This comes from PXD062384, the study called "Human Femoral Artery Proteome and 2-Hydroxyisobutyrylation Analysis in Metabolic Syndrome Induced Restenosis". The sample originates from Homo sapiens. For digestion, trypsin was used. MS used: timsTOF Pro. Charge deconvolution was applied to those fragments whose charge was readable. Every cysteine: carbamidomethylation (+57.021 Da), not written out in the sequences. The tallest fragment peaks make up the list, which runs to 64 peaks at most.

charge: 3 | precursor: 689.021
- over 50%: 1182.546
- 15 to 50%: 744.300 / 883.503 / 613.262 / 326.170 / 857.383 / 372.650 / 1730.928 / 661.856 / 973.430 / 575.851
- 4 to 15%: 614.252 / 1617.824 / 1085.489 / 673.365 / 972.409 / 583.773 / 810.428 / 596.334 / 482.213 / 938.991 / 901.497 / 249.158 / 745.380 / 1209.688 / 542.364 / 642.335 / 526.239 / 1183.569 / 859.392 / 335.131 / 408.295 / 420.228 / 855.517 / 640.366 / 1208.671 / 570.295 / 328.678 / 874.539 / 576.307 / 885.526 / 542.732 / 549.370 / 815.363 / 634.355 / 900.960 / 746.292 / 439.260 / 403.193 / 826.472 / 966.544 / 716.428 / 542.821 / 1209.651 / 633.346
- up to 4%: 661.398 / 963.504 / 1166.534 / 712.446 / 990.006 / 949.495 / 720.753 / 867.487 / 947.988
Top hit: GNYLKPPIPLDLMMCFR
Assignment confidence: 0.99
Elemental formula: C94H149N23O23S3 | Calculated mass: 2064.0359 Da | Intensity explained: 61% | Cleavages seen: 11 of 16 | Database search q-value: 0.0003 | Protein's organism: Homo sapiens | Termini: one end was not made by the enzyme | Order taken from the database: G1-Y3, P7-I8, C15-R17
Assignments:
ion	m/z
y3	482.213
y4	613.262
y5	744.300
y5²⁺	372.650
y6	857.383
y7	972.409
y8	1085.489
y9	1182.546
y12²⁺	745.380
y13	1617.824
y14	1730.928
b3	335.131
b5	576.307
b6	673.365
b8	883.503
b11	1208.671
y15-NH3²⁺	938.991
b6-NH3²⁺	328.678
b11-NH3²⁺	596.334
internal-PLD	326.170
internal-PLDLM	570.295